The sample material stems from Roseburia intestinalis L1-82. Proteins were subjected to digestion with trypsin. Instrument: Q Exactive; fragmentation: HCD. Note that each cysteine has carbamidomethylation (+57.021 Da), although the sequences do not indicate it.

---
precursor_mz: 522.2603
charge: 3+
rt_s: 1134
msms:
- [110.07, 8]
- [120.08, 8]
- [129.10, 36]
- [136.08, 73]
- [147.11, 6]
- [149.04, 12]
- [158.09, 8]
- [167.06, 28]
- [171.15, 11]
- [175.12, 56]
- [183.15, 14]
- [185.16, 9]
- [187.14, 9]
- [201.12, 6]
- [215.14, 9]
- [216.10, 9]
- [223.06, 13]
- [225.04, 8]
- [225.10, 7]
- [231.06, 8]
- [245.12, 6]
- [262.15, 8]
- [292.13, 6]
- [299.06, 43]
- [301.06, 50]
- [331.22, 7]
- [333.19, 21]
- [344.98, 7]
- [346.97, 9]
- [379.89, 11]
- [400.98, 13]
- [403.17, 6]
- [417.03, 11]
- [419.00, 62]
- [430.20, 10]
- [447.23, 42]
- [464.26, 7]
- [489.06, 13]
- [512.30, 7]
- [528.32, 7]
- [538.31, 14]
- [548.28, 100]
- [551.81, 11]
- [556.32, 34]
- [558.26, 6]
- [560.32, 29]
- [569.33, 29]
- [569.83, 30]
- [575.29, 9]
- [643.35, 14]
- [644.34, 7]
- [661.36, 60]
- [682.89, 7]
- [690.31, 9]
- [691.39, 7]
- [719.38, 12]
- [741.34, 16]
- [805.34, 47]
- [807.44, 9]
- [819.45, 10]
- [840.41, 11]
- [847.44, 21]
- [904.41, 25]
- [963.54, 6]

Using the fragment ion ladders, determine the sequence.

Precursor: m/z 522.2603; charge: 3+; neutral mass: 1563.759 Da.

y ions read from the C-terminal end; the starting point is water plus a proton (19.018):
y1 175.12: +156.10 = R
y2 262.15: +87.03 = S
y3 333.19: +71.04 = A
y4 447.23: +114.04 = N
y5 548.28: +101.05 = T
y6 661.36: +113.08 = L/I
Subtracting the last y ion from MH+: 903.41 = a gap (residues unknown)

Reading from the N-terminal end, the b series starts at a proton (1.007):
b? 575.29: +574.28 = a gap (residues unknown)
b? 690.31: +115.02 = D
b? 805.34: +115.03 = D
b? 904.41: +99.07 = V

Reading, N- to C-terminus: {574.28}DDVLTNASR (unresolved stretches are given as masses). Any L could be I.

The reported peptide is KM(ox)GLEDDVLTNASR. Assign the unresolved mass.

- KM(ox)GLE: calculated 574.278, observed 574.28
Calculated mass 1563.756 Da; observed 1563.759 Da.

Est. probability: 0.99
Ions assigned: 548.28 = y5, 661.36 = y6, 175.12 = y1, 805.34 = b7, 447.23 = y4, 904.41 = b8, 333.19 = y3, 741.34 = b7-CH4SO, 643.35 = y6-H2O, 840.41 = b8-CH4SO, 430.20 = y4-NH3, 690.31 = b6, 575.29 = b5, 262.15 = y2, 158.09 = y1-NH3, 644.34 = y6-NH3, 245.12 = y2-NH3, 403.17 = b7++, 558.26 = b5-NH3